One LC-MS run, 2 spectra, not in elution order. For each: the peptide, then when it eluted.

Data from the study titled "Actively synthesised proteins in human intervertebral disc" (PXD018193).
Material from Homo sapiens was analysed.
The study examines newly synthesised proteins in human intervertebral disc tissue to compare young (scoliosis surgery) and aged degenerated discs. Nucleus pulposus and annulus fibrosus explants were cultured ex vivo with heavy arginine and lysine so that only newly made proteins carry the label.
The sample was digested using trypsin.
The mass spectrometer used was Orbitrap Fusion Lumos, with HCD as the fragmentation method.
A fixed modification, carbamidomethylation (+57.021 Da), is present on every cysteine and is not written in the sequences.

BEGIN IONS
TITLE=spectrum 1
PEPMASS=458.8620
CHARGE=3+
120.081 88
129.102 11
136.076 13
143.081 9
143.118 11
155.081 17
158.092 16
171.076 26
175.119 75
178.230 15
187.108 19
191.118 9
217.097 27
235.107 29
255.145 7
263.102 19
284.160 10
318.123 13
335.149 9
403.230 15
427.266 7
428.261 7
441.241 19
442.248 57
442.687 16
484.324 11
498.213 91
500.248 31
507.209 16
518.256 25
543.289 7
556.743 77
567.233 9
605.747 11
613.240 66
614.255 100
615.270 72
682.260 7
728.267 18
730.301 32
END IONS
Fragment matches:
m/z 175.119: y1 +R
m/z 335.149: y2 +C
m/z 498.213: y3 +Y
m/z 613.240: y4 +N(+0.98)
m/z 728.267: y5 +D
m/z 442.687: y6++ +R
m/z 507.209: y7++ +E
m/z 556.743: y8++ +V
m/z 614.255: y9++ +D
m/z 263.102: b2 +FD
m/z 158.092: y1-NH3
m/z 318.123: y2-NH3
m/z 605.747: y9-NH3++
m/z 235.107: a2
m/z 500.248: DVER internal
m/z 120.081: imm. F
m/z 136.076: imm. Y
Rank 1: FDVERDN(+0.98)YCR
How sure: high
RT (min): 27.5

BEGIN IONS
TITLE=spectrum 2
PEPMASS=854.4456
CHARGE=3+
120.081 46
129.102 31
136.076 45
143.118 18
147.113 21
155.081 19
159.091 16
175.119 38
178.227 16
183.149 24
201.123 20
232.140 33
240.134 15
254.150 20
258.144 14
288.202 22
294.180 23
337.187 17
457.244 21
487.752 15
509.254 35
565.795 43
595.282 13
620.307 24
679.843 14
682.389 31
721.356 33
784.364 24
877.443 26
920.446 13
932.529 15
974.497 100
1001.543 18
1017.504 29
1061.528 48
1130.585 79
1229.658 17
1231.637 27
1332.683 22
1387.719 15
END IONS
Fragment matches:
m/z 147.113: y1 +K
m/z 294.180: y2 +F
m/z 457.244: y3 +Y
m/z 620.307: y4 +Y
m/z 721.356: y5 +T
m/z 877.443: y7 +GV
m/z 974.497: y8 +P
m/z 487.752: y8++
m/z 1061.528: y9 +S
m/z 1231.637: y11 +GL
m/z 1332.683: y12 +T
m/z 682.389: b6
m/z 1001.543: b9 +TFA
m/z 1130.585: b10 +E
m/z 565.795: b10++
m/z 1229.658: b11 +V
m/z 1387.719: b13 +TG
m/z 129.102: y1-H2O
m/z 183.149: a2
m/z 155.081: PG internal
m/z 201.123: IS internal
m/z 240.134: VTG-H2O internal
m/z 254.150: PGV internal
m/z 258.144: VTG internal
m/z 120.081: imm. F
m/z 136.076: imm. Y
Rank 1: LPISRN(+0.98)TFAEVTGLSPGVTYYFK
How sure: fairly high
RT (min): 128.6